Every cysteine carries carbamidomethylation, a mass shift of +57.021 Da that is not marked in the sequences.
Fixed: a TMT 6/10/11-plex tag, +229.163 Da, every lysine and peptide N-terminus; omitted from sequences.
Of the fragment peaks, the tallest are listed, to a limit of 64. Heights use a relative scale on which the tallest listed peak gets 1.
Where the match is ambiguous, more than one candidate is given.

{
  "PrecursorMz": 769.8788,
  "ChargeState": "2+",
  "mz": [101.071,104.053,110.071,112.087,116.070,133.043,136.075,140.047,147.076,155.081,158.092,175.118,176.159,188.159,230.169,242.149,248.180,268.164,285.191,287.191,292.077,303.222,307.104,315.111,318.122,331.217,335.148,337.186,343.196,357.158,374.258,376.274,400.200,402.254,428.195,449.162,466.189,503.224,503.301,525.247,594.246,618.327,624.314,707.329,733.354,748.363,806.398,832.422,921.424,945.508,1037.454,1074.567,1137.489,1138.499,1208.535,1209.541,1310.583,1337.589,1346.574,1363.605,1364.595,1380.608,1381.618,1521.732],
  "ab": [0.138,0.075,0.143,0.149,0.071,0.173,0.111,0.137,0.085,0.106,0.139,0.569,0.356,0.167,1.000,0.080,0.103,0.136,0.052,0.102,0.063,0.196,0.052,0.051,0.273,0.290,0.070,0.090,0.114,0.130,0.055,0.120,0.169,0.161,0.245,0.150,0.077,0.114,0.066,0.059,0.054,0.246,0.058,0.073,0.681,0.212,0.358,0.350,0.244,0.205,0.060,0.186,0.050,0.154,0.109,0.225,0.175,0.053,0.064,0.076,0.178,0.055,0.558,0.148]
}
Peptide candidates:
1. TATDDVLQMCR	high
Chemical formula: C59[13C]4H108N17[15N]O22S2; Precursor mass error: -0.1 ppm; Share of listed intensity explained: 55%; Backbone bonds with an ion: 10 of 10; Order not shown by the fragments: none
Fragment annotation: 175.118 (y1) | 335.148 (y2) | 466.189 (y3) | 594.246 (y4) | 707.329 (y5) | 806.398 (y6) | 921.424 (y7) | 1137.489 (y9) | 1208.535 (y10) | 331.217 (b1) | 402.254 (b2) | 503.301 (b3) | 618.327 (b4) | 733.354 (b5) | 832.422 (b6) | 945.508 (b7) | 158.092 (y1-NH3) | 318.122 (y2-NH3) | 449.162 (y3-NH3) | 303.222 (a1) | 374.258 (a2) | 242.149 (int(LQ)) | 292.077 (int(MC)) | 101.071 (Q immonium) | 104.053 (M immonium) | 112.087 (R-NH3 immonium) | 133.043 (C(cam) immonium) | 230.169 (tag ion)

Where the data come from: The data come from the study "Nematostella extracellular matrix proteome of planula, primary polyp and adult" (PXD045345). Taxonomy: Nematostella vectensis. Sample conditions: material: decellularized mesoglea (extracellular matrix). The digestion used trypsin. Acquired on Q Exactive.